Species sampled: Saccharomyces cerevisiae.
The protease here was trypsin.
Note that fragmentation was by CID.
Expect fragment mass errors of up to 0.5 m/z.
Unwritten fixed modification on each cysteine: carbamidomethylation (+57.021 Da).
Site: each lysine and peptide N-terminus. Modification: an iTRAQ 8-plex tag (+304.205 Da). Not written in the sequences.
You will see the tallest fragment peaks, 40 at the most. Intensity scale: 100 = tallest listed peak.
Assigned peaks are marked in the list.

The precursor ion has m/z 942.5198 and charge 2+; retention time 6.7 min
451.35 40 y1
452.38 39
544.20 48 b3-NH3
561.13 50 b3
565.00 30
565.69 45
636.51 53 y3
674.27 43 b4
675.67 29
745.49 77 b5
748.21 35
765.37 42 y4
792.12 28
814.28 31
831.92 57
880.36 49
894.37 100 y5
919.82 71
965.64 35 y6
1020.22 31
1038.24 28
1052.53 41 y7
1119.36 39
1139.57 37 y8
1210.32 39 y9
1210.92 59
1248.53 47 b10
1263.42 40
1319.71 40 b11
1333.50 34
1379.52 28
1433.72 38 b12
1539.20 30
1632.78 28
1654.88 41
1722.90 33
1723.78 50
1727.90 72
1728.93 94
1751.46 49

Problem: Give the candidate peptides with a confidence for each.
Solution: NAAIASSAEEANK
Chance of being right: 0.99
Other contenders: none in contention

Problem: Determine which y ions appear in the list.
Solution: y1, y3, y4, y5, y6, y7, y8 and y9.

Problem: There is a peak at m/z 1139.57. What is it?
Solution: The ion at m/z 1139.57 is y8, corresponding to the last 8 residues (SSAEEANK), charge 1+.